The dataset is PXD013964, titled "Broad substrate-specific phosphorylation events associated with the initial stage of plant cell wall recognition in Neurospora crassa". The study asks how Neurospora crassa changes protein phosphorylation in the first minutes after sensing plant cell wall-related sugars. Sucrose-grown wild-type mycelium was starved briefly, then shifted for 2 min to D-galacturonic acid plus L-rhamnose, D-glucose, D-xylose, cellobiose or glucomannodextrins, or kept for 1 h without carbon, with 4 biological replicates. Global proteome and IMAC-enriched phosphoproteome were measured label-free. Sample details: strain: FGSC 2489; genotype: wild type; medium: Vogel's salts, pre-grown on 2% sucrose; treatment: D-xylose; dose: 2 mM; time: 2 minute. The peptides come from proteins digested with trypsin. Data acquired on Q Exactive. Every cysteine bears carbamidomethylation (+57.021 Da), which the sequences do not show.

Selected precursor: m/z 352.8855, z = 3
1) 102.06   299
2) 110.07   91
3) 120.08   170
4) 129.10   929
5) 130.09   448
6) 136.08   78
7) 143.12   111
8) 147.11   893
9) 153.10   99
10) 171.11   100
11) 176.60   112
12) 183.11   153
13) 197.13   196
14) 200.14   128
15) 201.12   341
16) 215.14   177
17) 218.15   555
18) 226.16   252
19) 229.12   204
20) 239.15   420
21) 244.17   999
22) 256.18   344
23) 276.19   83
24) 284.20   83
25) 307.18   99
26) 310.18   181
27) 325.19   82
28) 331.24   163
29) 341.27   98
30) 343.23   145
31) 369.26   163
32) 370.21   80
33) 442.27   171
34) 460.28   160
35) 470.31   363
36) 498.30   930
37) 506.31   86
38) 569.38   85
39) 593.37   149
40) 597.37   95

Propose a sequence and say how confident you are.
VRLEVEIAK 99%

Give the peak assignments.
E immonium 102.06, b2-NH3 2+ 120.08, y1-H2O 129.10, y1-NH3 130.09, y1 147.11, y2-H2O 200.14, y2-NH3 201.12, y2 218.15, int EV 229.12, b2-NH3 239.15, b2 256.18, y3 331.24, a3 341.27, b3 369.26, y4-H2O 442.27, y4 460.28, a4 470.31, b4 498.30, a5 569.38, b5 597.37

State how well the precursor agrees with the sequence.
The expected m/z is 352.8852, making the error +0.7 ppm.

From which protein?
Methionine synthase (NCU10020, Q7S0I6), residues 368 to 376.

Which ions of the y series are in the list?
y1, y2, y3 and y4.